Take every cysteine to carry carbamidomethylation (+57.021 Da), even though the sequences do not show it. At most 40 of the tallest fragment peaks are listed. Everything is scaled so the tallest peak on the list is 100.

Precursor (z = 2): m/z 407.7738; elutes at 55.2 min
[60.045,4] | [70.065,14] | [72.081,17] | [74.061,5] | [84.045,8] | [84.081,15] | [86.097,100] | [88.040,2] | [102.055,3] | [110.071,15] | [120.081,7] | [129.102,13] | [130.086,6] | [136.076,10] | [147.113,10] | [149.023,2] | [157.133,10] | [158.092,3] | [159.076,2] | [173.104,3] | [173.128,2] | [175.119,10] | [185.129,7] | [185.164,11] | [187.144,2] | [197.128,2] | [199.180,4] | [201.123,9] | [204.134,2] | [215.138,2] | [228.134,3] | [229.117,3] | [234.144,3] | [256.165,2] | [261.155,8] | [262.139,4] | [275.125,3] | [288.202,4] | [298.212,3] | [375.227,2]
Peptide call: LAALLVSK
P(correct): 98%
Error: +0.8 ppm
Intensity explained: 57%
Bond coverage: 4 of 7
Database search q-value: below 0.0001
Source protein: 26S proteasome non-ATPase regulatory subunit 1 (A0A5K4FCI3)
Location: 60-67
Stretches of unproven order: L1-A2, L4-V6
Marked peaks: 147.113 y1, 234.144 y2, 185.129 b2, 256.165 b3, 129.102 y1-H2O, 130.086 y1-NH3, 215.138 y4-NH3^2+, 157.133 a2, 298.212 int(ALL), 60.045 Imm-S, 72.081 Imm-V, 84.081 Imm-K-NH3, 86.097 Imm-L/I

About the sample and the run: organism=Schistosoma mansoni. Recorded for this sample: material: male posterior third (back end); time: adult, 45 days after mouse infection; sex: male. Digestion was done with trypsin.